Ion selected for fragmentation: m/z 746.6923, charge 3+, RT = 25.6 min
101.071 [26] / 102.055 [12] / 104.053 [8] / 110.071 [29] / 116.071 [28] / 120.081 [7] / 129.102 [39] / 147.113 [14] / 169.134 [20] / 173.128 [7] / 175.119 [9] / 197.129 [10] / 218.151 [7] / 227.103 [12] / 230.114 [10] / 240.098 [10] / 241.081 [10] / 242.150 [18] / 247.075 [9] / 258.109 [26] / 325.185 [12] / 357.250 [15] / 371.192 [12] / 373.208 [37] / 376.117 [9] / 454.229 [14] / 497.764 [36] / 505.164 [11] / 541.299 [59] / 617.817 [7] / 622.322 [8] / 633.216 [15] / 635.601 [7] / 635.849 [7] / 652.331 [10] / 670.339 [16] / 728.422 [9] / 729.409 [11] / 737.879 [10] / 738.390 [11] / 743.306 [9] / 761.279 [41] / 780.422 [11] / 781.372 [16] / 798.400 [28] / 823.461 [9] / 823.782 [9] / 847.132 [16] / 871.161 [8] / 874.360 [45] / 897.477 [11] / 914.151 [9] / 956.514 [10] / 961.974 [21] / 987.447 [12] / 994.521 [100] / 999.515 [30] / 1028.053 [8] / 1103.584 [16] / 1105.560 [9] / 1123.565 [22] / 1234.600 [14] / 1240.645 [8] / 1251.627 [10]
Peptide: MDEEQQIIQEPVQEPAPEK
Est. probability: 99%
Modified residues: none
Calculated mass: 2237.0522 Da
Share of listed intensity explained: 69%
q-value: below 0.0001
Protein's organism: Akkermansia muciniphila
Measured neutral mass: 2237.055 Da
Order not shown by the fragments: M1-D2, P15-A16, P17-E18
Ions assigned: 101.071 imm Q, 102.055 imm E, 104.053 imm M, 129.102 y1-H2O, 147.113 y1, 169.134 PV-CO internal, 197.129 PV internal, 227.103 EP internal, 230.114 EQ-CO internal, 240.098 EQ-H2O internal, 242.150 QI internal, 247.075 b2, 258.109 EQ internal, 325.185 PVQ internal, 371.192 IQE internal, 373.208 y3, 376.117 b3, 454.229 QEPV internal, 497.764 y9^2+, 505.164 b4, 541.299 y5, 622.322 PVQEPA internal, 633.216 b5, 652.331 y6-H2O, 670.339 y6, 761.279 b6, 781.372 y7-NH3, 798.400 y7, 874.360 b7, 897.477 y8, 987.447 b8, 994.521 y9, 1105.560 y10-H2O, 1123.565 y10, 1234.600 y11-NH3, 1251.627 y11

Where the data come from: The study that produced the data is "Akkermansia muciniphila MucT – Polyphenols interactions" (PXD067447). The material is from Akkermansia muciniphila ATCC BAA-835. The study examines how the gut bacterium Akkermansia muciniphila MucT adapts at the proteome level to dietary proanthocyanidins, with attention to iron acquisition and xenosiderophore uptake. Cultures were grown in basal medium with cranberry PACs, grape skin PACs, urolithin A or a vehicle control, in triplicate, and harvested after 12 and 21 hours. The digest was prepared with trypsin. The measurements used Orbitrap Exploris 480 as the mass spectrometer and HCD for fragmentation.